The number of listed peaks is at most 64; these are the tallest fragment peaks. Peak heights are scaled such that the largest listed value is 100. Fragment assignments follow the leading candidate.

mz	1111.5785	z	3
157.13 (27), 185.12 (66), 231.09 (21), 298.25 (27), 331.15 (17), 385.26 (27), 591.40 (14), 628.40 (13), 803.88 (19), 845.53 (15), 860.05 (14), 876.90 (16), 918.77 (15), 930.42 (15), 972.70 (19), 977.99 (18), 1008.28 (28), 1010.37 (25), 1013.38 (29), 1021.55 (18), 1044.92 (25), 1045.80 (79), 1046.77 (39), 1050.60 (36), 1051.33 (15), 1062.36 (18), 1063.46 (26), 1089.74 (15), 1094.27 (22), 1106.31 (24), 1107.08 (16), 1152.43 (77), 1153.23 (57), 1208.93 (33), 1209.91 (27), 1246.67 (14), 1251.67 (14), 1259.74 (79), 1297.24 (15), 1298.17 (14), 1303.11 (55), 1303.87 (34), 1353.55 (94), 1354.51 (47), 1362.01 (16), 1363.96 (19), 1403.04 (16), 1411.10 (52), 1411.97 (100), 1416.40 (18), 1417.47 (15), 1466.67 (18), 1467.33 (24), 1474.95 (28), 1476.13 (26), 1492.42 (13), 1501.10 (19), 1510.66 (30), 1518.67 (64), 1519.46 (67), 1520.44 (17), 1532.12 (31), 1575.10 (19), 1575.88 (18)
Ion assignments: y(5) (591.40) | y(13) (1363.96) | y(16)++ (860.05) | y(19)++ (1010.37) | y(20)++ (1045.80) | y(22)++ (1152.43) | y(23)++ (1208.93) | y(25)++ (1303.11) | y(26)++ (1353.55) | y(27)++ (1411.10) | y(28)++ (1474.95) | y(29)++ (1518.67) | y(30)++ (1575.10) | y(30)+++ (1050.60) | b(2) (185.12) | b(3) (298.25) | b(4) (385.26) | b(6) (628.40) | a(2) (157.13)
Peptide call: ALLSQDTSTINVANADINKDGSIDAVDFALLK
Chance of being right: 0.90
Calculated monoisotopic mass: 3331.7147 Da | Precursor mass error: -0.3 ppm | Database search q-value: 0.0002 | Protein match: Glucanase (Ccel_0732, B8I7V4) | Position in protein: 845-876 | Organism: Ruminiclostridium cellulolyticum | Measured neutral mass: 3331.714 Da | Order not shown by the fragments: A1-L2, S8-T9, N11-V12, N14-D16, I17-K19, D20-D27, F28-K32

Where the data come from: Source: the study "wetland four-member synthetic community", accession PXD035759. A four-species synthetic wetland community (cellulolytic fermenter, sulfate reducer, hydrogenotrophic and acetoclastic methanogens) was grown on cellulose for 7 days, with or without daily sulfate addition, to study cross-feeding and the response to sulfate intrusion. Conditions of this sample: organism: Ruminiclostridium cellulolyticum + Desulfovibrio vulgaris + Methanospirillum hungatei + Methanosaeta concilii; strain: H10 + Hildenborough + JF-1 + GP6; material: cells (quad-culture cell pellet); medium: modified VM medium with 10 g/L cellulose. The proteins were cleaved with trypsin. Instrument = LTQ Orbitrap Elite; fragmentation = HCD. Low-resolution MS/MS; allow 0.5 m/z on fragment masses.